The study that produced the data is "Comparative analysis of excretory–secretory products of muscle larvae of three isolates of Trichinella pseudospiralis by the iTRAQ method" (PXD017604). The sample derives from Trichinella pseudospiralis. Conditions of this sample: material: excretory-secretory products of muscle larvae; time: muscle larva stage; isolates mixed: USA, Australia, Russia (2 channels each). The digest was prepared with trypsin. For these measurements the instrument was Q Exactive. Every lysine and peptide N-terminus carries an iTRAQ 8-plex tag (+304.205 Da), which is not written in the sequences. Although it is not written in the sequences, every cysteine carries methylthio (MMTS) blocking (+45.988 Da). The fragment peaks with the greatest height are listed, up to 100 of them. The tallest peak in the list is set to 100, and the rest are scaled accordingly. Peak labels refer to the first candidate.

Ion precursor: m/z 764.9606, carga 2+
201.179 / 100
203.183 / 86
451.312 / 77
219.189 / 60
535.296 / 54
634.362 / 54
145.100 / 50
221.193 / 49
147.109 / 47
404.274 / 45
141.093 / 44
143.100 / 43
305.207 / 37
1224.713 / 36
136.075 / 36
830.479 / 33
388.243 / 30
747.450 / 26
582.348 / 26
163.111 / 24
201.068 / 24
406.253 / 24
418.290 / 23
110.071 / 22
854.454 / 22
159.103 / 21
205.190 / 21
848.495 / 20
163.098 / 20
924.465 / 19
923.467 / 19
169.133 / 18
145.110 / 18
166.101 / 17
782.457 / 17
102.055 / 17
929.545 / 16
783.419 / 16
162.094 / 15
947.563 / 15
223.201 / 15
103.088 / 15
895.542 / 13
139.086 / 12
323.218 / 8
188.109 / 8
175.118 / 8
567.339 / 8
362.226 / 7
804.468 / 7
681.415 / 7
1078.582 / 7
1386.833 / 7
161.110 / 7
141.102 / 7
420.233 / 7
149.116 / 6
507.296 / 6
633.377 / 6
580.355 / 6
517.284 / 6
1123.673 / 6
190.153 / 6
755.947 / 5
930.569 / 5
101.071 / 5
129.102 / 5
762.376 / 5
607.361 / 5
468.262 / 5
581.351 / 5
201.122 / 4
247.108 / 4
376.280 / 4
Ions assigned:
- 451.312: y1
- 582.348: y2
- 681.415: y3
- 782.457: y4
- 895.542: y5
- 1123.673: y7
- 406.253: b1
- 535.296: b2
- 634.362: b3
- 747.450: b4
- 848.495: b5
- 947.563: b6
- 1078.582: b7
- 517.284: b2-H2O
- 830.479: b5-H2O
- 929.545: b6-H2O
- 507.296: a2
- 755.947: precursor-H2O²⁺
- 102.055: immonium E
- 305.207: tag ion
Candidate sequences:
  TEVLTVMK, 0.99
Theoretical neutral mass: 1527.9156 Da; Mass error: -5.8 ppm; Matched intensity: 30%; Cleavages seen: 7 of 7; Protein match: Putative nudix hydrolase 6 (ndx-6, A0A0V1J7S3); Residues whose order the peaks leave open: none